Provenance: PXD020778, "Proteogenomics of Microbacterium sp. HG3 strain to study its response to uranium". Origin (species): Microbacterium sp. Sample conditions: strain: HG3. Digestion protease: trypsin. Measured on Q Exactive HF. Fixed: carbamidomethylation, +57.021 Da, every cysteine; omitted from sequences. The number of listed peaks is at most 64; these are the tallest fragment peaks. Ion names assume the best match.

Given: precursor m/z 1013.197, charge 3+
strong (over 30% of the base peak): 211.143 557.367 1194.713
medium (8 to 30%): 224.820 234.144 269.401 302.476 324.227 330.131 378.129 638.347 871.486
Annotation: y2 = 234.144, y5 = 557.367, y8 = 871.486, y11 = 1194.713, b3 = 378.129, internal IP = 211.143, internal IIP = 324.227, internal DDV = 330.131, internal PLLQAD = 638.347
Matches: {"FDDVDLFITYGDESIIPLLQADPLLSK": "60%"}
Measured neutral mass: 3036.569 Da